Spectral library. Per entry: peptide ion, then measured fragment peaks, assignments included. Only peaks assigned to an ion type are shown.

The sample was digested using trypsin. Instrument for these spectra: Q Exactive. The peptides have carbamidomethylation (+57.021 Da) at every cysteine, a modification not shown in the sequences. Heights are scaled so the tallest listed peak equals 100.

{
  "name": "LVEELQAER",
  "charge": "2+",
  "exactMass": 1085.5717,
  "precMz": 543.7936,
  "ms2": [[175.118, 21, "y1"], [185.164, 89, "a2"], [201.123, 3, "int(VE-CO)"], [213.158, 32, "b2"], [229.116, 3, "int(VE)"], [304.158, 1, "y2"], [375.197, 12, "y3"], [471.241, 1, "b4"], [503.253, 11, "y4"], [616.337, 21, "y5"], [745.378, 26, "y6"], [856.415, 5, "y7-H2O"], [874.421, 100, "y7"], [973.491, 13, "y8"]]
}
Chance of being right: 99%

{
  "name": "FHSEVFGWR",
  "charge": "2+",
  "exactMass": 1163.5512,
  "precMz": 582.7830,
  "ms2": [[175.118, 14, "y1"], [257.138, 21, "a2"], [285.132, 78, "b2"], [372.164, 2, "b3"], [500.240, 15, "y8-H2O^2"], [509.245, 22, "y8^2"], [573.774, 7, "prec-H2O^2"], [664.349, 10, "y5"], [793.394, 16, "y6"], [862.417, 5, "y7-H2O"], [880.425, 100, "y7"]]
}
Chance of being right: 99%

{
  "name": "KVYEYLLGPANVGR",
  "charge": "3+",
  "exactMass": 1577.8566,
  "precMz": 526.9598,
  "ms2": [[141.101, 3, "int(PA-CO)"], [155.080, 7, "int(GP)"], [169.097, 3, "int(PA)"], [175.118, 11, "y1"], [232.139, 10, "y2"], [293.111, 3, "int(YE)"], [307.173, 64, "y6^2"], [331.208, 6, "y3"], [335.683, 13, "y7^2"], [445.249, 41, "y4"], [456.173, 12, "int(YEY)"], [516.286, 49, "y5"], [520.273, 3, "b4"], [569.256, 3, "int(YEYL)"], [613.338, 85, "y6"], [670.359, 100, "y7"], [683.336, 37, "b5"], [768.423, 10, "a6"], [783.445, 22, "y8"], [796.420, 56, "b6"]]
}
Chance of being right: 99%

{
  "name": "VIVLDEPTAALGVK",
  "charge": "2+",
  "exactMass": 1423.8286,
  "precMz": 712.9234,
  "ms2": [[147.112, 4, "y1"], [185.164, 75, "a2"], [201.122, 2, "int(LD-CO)"], [213.159, 100, "b2"], [229.117, 2, "int(LD)"], [303.201, 5, "y3"], [312.227, 35, "b3"], [328.185, 7, "int(VLD)"], [416.284, 4, "y4"], [457.224, 4, "int(VLDE)"], [487.322, 4, "y5"], [756.457, 52, "y8"], [885.500, 15, "y9"], [1000.527, 48, "y10"], [1113.611, 38, "y11"], [1212.680, 31, "y12"]]
}
Chance of being right: 99%